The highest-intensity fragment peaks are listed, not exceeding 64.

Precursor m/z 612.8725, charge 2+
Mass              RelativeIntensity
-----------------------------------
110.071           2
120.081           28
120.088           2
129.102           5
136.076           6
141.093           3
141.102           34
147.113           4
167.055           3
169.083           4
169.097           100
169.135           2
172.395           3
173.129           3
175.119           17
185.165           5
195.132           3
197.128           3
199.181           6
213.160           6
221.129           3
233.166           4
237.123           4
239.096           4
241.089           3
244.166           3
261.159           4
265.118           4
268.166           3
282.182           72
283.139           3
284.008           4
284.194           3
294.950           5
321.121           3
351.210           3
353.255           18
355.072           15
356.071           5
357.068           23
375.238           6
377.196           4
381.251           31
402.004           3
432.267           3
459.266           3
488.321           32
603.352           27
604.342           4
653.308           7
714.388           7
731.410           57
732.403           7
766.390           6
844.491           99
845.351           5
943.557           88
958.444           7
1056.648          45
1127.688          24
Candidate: PAIVLQDLSLR (99%)
Theoretical neutral mass: 1223.7238 Da
Mass error: +5.4 ppm
Explained intensity: 75%
Organism: Homo sapiens
Neutral mass: 1223.730 Da
Order not shown by the fragments: S9-L10
Fragment annotation:
141.102	a2
169.097	b2
175.119	y1
185.165	int IV-CO
213.160	int IV
282.182	b3
353.255	a4
375.238	y3
381.251	b4
488.321	y4
603.352	y5
714.388	y6-NH3
731.410	y6
844.491	y7
943.557	y8
1056.648	y9
1127.688	y10

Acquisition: Organism of origin: Homo sapiens. Acquired with HCD fragmentation.